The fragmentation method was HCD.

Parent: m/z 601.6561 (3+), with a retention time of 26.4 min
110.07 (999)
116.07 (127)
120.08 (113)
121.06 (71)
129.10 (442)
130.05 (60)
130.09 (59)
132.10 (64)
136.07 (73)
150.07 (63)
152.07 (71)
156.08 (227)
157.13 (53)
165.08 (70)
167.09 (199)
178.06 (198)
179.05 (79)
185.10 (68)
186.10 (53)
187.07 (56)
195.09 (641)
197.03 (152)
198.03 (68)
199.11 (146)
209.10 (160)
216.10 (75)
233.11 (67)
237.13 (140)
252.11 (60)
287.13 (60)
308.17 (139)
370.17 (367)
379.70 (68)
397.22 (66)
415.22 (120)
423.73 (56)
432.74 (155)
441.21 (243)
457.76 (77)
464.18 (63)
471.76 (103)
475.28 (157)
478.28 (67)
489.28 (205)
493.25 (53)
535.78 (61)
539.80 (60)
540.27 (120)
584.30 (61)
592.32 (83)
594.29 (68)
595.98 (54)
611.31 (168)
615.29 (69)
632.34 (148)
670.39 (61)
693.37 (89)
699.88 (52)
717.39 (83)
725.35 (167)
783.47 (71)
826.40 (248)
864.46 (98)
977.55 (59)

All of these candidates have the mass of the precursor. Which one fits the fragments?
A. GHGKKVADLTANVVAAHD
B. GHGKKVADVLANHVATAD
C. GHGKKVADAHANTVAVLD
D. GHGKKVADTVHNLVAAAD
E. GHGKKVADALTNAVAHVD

Best fit: E
The b and y ion matches total 6 for A, 3 for B, 5 for C, 3 for D and 17 for E.

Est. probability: 0.99
Interpreted peaks: imm H at 110.07 | a2 at 167.09 | int. AD at 187.07 | b2 at 195.09 | int. AH at 209.10 | int. TN at 216.10 | y2 at 233.11 | int. HV at 237.13 | b3 at 252.11 | int. TNA at 287.13 | int. VAH at 308.17 | y3 at 370.17 | b8++ at 397.22 | b9-H2O++ at 423.73 | b9++ at 432.74 | y4 at 441.21 | b10++ at 489.28 | b11++ at 539.80 | y5 at 540.27 | y6 at 611.31 | b13++ at 632.34 | b15++ at 717.39 | y7 at 725.35 | y8 at 826.40 | b9 at 864.46 | b10 at 977.55